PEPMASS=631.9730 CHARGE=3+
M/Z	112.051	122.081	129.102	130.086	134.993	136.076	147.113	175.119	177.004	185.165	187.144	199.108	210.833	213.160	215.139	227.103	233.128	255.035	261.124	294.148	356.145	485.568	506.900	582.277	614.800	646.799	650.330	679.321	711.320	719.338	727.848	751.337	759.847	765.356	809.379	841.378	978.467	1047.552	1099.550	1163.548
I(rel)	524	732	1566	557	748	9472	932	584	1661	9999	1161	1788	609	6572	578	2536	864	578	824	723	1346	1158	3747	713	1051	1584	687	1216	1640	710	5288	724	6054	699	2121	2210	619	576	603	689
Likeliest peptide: LVYPEEGQNVDREAM[Oxidation]K, probability 0.99
PTMs: oxidation on M15 | Molecular formula: C80H128N22O29S | Theoretical neutral mass: 1892.8938 Da | Matched intensity: 87% | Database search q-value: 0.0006 | Order taken from the database: L1-V2, G7-Q8, N9-V10, R12-A14
Fragment annotation:
- 147.11: y1
- 294.15: y2
- 650.33: y5
- 765.36: y6
- 978.47: y8
- 1163.55: y10
- 582.28: y10^2+
- 646.80: y11^2+
- 711.32: y12^2+
- 759.85: y13^2+
- 506.90: y13^3+
- 841.38: y14^2+
- 213.16: b2
- 129.10: y1-H2O
- 130.09: y1-NH3
- 1099.55: y10-CH4SO
- 614.80: y11-CH4SO^2+
- 679.32: y12-CH4SO^2+
- 727.85: y13-CH4SO^2+
- 751.34: y13-NH3^2+
- 809.38: y14-CH4SO^2+
- 185.17: a2
- 199.11: int PE-CO
- 227.10: int PE
- 233.13: int YP-CO
- 261.12: int YP
- 356.15: int PEE
- 136.08: Y immonium

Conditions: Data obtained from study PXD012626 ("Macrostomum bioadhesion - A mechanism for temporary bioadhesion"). The sample was obtained from Macrostomum lignano. Conditions of this sample: strain: DV1. Cleaved with trypsin. Instrument = Q Exactive; fragmentation = HCD.